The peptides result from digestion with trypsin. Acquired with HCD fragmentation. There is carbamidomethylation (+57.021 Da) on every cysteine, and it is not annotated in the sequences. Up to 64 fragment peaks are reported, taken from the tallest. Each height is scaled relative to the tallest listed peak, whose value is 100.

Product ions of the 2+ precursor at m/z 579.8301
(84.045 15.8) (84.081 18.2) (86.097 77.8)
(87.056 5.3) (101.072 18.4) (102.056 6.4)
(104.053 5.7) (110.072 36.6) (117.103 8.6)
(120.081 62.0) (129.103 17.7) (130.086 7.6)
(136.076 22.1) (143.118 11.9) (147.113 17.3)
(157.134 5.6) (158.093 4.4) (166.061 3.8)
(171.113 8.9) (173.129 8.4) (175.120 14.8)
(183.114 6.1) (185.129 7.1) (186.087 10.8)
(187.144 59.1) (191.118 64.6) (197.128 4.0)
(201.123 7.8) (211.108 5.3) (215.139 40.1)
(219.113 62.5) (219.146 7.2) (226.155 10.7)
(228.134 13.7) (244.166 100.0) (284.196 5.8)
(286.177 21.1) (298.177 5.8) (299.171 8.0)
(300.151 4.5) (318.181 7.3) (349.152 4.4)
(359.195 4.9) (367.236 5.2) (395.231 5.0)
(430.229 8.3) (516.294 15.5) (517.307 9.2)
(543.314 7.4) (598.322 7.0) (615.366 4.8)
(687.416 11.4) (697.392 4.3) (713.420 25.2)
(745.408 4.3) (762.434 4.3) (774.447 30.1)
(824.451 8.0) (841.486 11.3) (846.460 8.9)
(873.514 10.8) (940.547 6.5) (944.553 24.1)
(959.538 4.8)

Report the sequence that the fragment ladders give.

The neutral mass is 1157.646 Da for the 2+ precursor at m/z 579.8301.

Reading from the C-terminal end, the y series starts at water plus a proton (19.018):
y1 147.113: +128.095 = K
y2 244.166: +97.053 = P
y3 359.195: +115.029 = D
y4 430.229: +71.034 = A
y5 543.314: +113.085 = L/I
y7 713.420: +170.106 = a gap consistent with A + V, or G + L/I
y8 841.486: +128.066 = Q
y9 940.547: +99.061 = V
Subtracting the last y ion from MH+: 218.11 = a gap consistent with A + F

Stepping through the b ions from the N-terminus, beginning from a proton (1.007):
b2 219.113: +218.106 = a gap consistent with A + F
b3 318.181: +99.068 = V

Putting the steps together: [218.106]VQ[170.106]LADPK. This is not a full sequence. L = Leu or Ile.

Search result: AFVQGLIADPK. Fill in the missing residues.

218.106 Da is AF, whose residues add up to 218.106.
170.106 Da is GL, whose residues add up to 170.106.
Calculated mass 1157.644 Da; observed 1157.646 Da.

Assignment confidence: 0.99
Labelled peaks:
84.045 → Q-NH3 immonium
84.081 → K-NH3 immonium
86.097 → L/I immonium
101.072 → Q immonium
120.081 → F immonium
129.103 → y1-H2O
130.086 → y1-NH3
143.118 → int GL-CO
147.113 → y1
157.134 → int IA-CO
158.093 → int QG-CO
171.113 → int GL
185.129 → int IA
186.087 → int QG
191.118 → a2
219.113 → b2
226.155 → y2-H2O
228.134 → int VQ
244.166 → y2
284.196 → int GLI
299.171 → int QGL
318.181 → b3
359.195 → y3
430.229 → y4
543.314 → y5
713.420 → y7
824.451 → y8-NH3
841.486 → y8
940.547 → y9